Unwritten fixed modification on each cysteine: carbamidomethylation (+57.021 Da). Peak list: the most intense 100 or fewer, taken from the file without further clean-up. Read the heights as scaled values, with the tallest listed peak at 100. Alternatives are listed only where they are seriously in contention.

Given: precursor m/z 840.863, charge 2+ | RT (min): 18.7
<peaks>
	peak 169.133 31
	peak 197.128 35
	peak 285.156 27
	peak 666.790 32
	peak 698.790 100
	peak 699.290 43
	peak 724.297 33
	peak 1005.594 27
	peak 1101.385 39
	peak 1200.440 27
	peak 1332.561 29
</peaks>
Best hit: VANPVVDM[+15.9949]DGDEM[+15.9949]TR, probability 0.90
Modified residues: oxidation on M8 and oxidation on M13 | Monoisotopic mass: 1679.7131 Da | Backbone bonds with an ion: 4 of 14 | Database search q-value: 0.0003 | From protein: Isocitrate dehydrogenase [NADP] (CCNA_02607, A0A0H3C9I5) | Protein positions: 6-20 | Neutral mass: 1679.711 Da
Annotation:
- y12 2+, 698.790
- y12 2+ isotope, 699.290
- y9, 1101.385
- int PV, 197.128
- y6, 724.297
- y12-CH4SO 2+, 666.790
- int PV-CO, 169.133
- b3, 285.156
- y10, 1200.440

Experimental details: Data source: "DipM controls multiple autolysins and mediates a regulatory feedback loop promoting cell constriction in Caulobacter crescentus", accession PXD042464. organism=Caulobacter vibrioides. Experimental condition: strain: NA1000 derivative; material: cells; extract: anti-FLAG co-immunoprecipitation after formaldehyde crosslinking. enzyme=trypsin. Mass spectrometer Q Exactive Plus, fragmentation HCD.